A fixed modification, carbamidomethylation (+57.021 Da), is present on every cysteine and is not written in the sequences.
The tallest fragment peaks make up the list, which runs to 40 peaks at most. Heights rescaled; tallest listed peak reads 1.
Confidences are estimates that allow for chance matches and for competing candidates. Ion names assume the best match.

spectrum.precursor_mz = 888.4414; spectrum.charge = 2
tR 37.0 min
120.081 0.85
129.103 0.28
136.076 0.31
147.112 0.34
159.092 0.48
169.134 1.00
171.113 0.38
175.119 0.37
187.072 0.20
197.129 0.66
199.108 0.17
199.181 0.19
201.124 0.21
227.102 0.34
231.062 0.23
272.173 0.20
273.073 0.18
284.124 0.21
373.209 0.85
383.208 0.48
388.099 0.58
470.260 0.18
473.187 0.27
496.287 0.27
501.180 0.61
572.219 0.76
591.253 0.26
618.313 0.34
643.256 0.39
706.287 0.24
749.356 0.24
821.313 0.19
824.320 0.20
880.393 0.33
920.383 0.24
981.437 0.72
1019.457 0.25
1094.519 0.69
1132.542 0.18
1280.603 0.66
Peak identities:
y3 373.21
y9 981.44
y10 1094.52
y11 1280.60
imm W 159.09
internal PVW 383.21
b2 171.11
y6 618.31
y1 147.11
y8 880.39
y1-H2O 129.10
y7 749.36
internal GEP 284.12
Sequence: IGEPVWLTMMSGTPEK
Certainty: 0.99
PTMs: none
Formula: C79H126N18O24S2
Calculated monoisotopic mass: 1774.8634 Da
Bond coverage: 9 of 15
Precursor neutral mass: 1774.868 Da
Residues the ladder does not order: I1-G2, E3-V5, S11-T13, P14-E15

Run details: The sample derives from Homo sapiens. Conditions of this sample: strain: U2OS; material: cells; genotype: TMEM55B wild type-GFP expression (adenovirus); treatment: sodium arsenite; dose: 300 µM; time: 2 h; extract: GFP pull-down, gel band, chymotrypsin digest. The mass spectrometer used was Orbitrap Fusion Lumos, with HCD as the fragmentation method.